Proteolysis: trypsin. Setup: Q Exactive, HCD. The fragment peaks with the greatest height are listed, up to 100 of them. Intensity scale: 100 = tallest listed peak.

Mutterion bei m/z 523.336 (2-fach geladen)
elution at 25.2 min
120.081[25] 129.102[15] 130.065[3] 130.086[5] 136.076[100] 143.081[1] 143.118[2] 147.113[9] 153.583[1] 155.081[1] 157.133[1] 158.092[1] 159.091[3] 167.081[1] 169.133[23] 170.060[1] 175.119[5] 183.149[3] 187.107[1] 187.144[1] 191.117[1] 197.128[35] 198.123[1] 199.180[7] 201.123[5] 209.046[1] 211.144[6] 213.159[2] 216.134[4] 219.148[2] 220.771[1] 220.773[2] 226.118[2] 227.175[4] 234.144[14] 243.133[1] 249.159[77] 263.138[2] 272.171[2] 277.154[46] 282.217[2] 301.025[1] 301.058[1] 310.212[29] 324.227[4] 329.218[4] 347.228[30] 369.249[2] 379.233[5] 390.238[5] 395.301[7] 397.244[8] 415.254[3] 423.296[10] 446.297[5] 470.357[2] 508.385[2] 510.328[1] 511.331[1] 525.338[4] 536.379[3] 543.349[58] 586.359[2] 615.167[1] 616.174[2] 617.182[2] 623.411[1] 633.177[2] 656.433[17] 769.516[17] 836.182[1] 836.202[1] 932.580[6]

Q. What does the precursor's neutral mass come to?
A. With 1.00728 as the proton mass, (m/z − 1.00728) × 2 = 1044.657 Da.

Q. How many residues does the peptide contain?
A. Residues: 9.

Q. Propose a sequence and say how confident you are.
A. IYILPVLSK
Certainty: very strong

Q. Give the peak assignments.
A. 129.10 = y1-H2O+ | 130.09 = y1-NH3+ | 136.08 = immonium Y | 147.11 = y1+ | 169.13 = int. PV-CO | 183.15 = int. LP-CO | 197.13 = int. PV | 199.18 = int. IL-CO | 201.12 = int. LS | 211.14 = int. LP | 213.16 = int. VL | 216.13 = y2-H2O+ | 227.18 = int. IL | 234.14 = y2+ | 249.16 = a2+ | 277.15 = b2+ | 310.21 = int. LPV | 324.23 = int. ILP | 329.22 = y3-H2O+ | 347.23 = y3+ | 390.24 = b3+ | 397.24 = int. PVLS | 423.30 = int. ILPV | 446.30 = y4+ | 525.34 = y5-H2O+ | 543.35 = y5+ | 656.43 = y6+ | 769.52 = y7+ | 932.58 = y8+

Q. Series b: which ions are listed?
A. b2 and b3.